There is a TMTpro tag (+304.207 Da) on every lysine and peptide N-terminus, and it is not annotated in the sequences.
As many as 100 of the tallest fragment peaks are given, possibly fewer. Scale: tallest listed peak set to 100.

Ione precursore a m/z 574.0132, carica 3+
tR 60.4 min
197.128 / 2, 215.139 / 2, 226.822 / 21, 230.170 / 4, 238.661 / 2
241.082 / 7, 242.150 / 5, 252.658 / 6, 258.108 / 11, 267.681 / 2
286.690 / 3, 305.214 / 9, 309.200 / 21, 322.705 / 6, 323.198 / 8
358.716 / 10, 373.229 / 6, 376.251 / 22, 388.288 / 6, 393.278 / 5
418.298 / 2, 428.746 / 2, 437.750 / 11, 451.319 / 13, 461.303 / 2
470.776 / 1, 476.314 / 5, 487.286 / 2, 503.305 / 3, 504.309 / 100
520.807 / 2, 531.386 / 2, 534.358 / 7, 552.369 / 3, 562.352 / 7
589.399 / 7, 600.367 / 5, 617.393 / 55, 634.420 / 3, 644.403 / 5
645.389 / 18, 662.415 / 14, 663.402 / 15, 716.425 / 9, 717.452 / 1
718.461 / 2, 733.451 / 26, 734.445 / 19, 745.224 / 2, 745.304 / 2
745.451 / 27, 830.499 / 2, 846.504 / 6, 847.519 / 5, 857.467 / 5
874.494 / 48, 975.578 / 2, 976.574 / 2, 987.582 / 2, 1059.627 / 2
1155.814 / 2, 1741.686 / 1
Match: AQLQEIAQT[Dehydrated]K, fairly confident
Modified residues: dehydration on T9; Theoretical neutral mass: 1719.0176 Da; Precursor error: +0.1 ppm; Share of listed intensity explained: 71%; Cleavages seen: 9 of 9
Fragment matches:
- int. QL, 242.150
- int. QE, 258.108
- y2++, 267.681
- cleaved tag, 305.214
- y3-H2O++, 322.705
- y3-NH3++, 323.198
- y4-NH3++, 358.716
- b1, 376.251
- y1, 451.319
- a2, 476.314
- b2-NH3, 487.286
- b2, 504.309
- y2, 534.358
- a3, 589.399
- b3-NH3, 600.367
- b3, 617.393
- y3-H2O, 644.403
- y3-NH3, 645.389
- y3, 662.415
- y4-NH3, 716.425
- a4, 717.452
- y4, 733.451
- b4, 745.451
- a5, 846.504
- b5-NH3, 857.467
- b5, 874.494
- y6, 975.578
- y6 M+1, 976.574
- b6, 987.582

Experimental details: Digested with trypsin. Instrument of acquisition: Orbitrap Fusion Lumos.